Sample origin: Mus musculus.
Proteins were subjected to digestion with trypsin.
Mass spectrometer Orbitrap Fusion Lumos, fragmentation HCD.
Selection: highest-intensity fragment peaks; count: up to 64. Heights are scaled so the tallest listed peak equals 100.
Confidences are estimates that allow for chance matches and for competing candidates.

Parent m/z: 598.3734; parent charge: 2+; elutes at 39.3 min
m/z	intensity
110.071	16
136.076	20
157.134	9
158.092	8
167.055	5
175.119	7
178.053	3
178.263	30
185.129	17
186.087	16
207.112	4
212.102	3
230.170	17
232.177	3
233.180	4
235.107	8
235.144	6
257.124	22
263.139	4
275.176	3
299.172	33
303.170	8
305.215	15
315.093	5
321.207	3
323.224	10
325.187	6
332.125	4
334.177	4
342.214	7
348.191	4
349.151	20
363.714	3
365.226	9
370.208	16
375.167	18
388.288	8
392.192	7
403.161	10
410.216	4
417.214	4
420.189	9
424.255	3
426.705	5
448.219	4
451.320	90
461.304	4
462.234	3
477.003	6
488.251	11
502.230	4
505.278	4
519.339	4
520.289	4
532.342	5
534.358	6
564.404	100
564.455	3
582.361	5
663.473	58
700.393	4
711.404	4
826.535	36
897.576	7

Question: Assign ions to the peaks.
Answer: [(451.320, "y1 +K(tmtpro)"), (564.404, "y2 +I"), (663.473, "y3 +V"), (826.535, "y4 +Y"), (897.576, "y5 +A"), (185.129, "b2 +IA"), (299.172, "b3 +N"), (370.208, "b4 +A"), (157.134, "a2"), (342.214, "a4"), (158.092, "int. AN-CO"), (186.087, "int. AN"), (207.112, "int. AY-CO"), (235.107, "int. AY"), (235.144, "int. YV-CO"), (257.124, "int. ANA"), (263.139, "int. YV"), (334.177, "int. AYV"), (349.151, "int. NAY"), (420.189, "int. ANAY"), (448.219, "int. NAYV"), (136.076, "imm. Y"), (305.215, "intact tag")]

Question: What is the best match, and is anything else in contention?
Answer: IANAYVIK(tmtpro)
Confidence: 0.99
Other possibilities: none

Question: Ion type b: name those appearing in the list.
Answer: b2, b3 and b4.

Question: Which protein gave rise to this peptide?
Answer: Regulator of microtubule dynamics protein 1 (Rmdn1, Q9DCV4), residues 179 to 186.